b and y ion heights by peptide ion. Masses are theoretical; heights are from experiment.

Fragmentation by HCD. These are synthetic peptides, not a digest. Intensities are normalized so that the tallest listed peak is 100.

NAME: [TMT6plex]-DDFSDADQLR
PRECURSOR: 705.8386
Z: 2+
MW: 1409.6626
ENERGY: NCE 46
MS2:
175.119 , 100 y_1; 288.203 , 29 y_2; 345.197 , 48 b_1; 416.262 , 63 y_3; 460.224 , 87 b_2; 531.289 , 4 y_4
602.326 , 34 y_5; 607.292 , 20 b_3; 694.325 , 12 b_4; 717.353 , 3 y_6; 804.385 , 3 y_7; 809.352 , 62 b_5
880.389 , 6 b_6; 951.453 , 9 y_8; 995.416 , 18 b_7; 1066.480 , 4 y_9; 1123.474 , 1 b_8

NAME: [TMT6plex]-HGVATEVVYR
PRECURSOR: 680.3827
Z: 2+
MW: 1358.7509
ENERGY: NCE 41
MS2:
175.119 , 100 y_1; 338.182 , 20 y_2; 348.206 , 10 b_5 2+; 367.229 , 41 b_1; 412.727 , 28 b_6 2+; 424.251 , 34 b_2
437.251 , 15 y_3; 462.261 , 6 b_7 2+; 523.319 , 39 b_3; 536.319 , 41 y_4; 594.356 , 27 b_4; 665.362 , 8 y_5
695.404 , 15 b_5; 766.409 , 15 y_6; 824.446 , 69 b_6; 837.446 , 24 y_7; 923.515 , 27 b_7; 936.515 , 11 y_8
993.536 , 69 y_9; 1022.583 , 9 b_8

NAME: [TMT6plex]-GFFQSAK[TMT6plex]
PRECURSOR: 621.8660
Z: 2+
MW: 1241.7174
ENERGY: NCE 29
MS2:
287.192 , 55 b_1; 376.276 , 86 y_1; 434.260 , 100 b_2; 447.313 , 58 y_2; 534.345 , 100 y_3; 581.328 , 67 b_3
662.403 , 79 y_4; 709.387 , 81 b_4; 796.419 , 42 b_5; 809.472 , 86 y_5; 867.456 , 47 b_6; 956.540 , 43 y_6

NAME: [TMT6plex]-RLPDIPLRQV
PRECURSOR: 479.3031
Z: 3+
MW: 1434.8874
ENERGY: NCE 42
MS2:
118.086 , 2 y_1; 193.639 , 15 b_1 2+; 246.145 , 1 y_2; 250.181 , 2 b_2 2+; 298.708 , 3 b_3 2+; 306.695 , 3 y_5 2+
356.221 , 100 b_4 2+; 386.271 , 4 b_1; 402.246 , 4 y_3; 412.763 , 18 b_5 2+; 461.290 , 13 b_6 2+; 499.355 , 2 b_2
515.330 , 8 y_4; 517.832 , 8 b_7 2+; 595.882 , 2 b_8 2+; 612.383 , 37 y_5; 711.435 , 10 b_4; 725.467 , 17 y_6
824.519 , 3 b_5; 840.494 , 2 y_7; 937.547 , 2 y_8

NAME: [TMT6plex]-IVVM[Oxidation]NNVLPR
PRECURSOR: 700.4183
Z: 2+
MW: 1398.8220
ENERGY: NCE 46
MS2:
175.119 , 39 y_1; 272.172 , 41 y_2; 343.254 , 100 b_1; 385.256 , 13 y_3; 442.323 , 79 b_2; 484.324 , 6 y_4
541.391 , 53 b_3; 598.367 , 5 y_5; 688.427 , 4 b_4; 712.410 , 11 y_6; 802.469 , 2 b_5; 916.512 , 2 b_6